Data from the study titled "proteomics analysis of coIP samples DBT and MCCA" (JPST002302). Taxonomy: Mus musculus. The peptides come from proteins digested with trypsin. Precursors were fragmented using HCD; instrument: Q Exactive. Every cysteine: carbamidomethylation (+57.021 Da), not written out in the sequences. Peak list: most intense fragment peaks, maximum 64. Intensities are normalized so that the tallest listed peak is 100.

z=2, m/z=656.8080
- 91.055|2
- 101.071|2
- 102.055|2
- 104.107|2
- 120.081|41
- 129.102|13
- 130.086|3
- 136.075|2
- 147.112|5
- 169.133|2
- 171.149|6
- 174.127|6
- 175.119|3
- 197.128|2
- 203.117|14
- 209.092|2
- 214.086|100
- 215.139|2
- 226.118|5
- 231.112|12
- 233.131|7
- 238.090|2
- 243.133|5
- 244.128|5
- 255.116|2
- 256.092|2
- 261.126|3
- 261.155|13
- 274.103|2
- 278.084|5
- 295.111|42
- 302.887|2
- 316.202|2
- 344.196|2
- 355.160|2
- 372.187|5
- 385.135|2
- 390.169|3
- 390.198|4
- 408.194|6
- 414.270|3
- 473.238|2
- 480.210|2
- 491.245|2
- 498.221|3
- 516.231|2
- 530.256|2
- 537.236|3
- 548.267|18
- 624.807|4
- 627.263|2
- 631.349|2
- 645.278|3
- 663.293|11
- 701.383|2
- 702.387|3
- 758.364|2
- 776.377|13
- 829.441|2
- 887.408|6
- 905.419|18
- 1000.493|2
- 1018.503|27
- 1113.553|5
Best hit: FM[Oxidation]IELDGTENK (confidence 0.99)
Modified residues: oxidation on M2 | Bonds covered: 9 of 10 | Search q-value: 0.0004 | Protein: Beta-enolase (Eno3, P21550) | Residues: 93-103 | Species: Mus musculus | Observed mass: 1311.601 Da | Order not fixed by the main ion series: F1-M2
Peak annotations:
- b2+, 295.111
- Imm-F, 120.081
- y9+, 1018.503
- y8+, 905.419
- y5+, 548.267
- y2+, 261.155
- y1-H2O+, 129.102
- y7+, 776.377
- b2-CH4SO+, 231.112
- y6+, 663.293
- internal M[Oxidation]I-CO, 233.131
- y8-H2O+, 887.408
- b3+, 408.194
- y1+, 147.112
- y3-H2O+, 372.187
- y2-NH3+, 244.128
- internal IE, 243.133
- y3+, 390.198
- parent-CH4SO++, 624.807
- y1-NH3+, 130.086
- internal M[Oxidation]IE, 390.169
- internal M[Oxidation]I, 261.126
- b4+, 537.236
- y6-H2O+, 645.278
- y9-H2O+, 1000.493
- internal IE-CO, 215.139
- b3-CH4SO+, 344.196
- y4+, 491.245
- y7-H2O+, 758.364
- y4-H2O+, 473.238
- y5-H2O+, 530.256
- internal DGT-H2O, 256.092
- Imm-E, 102.055
- internal DGT, 274.103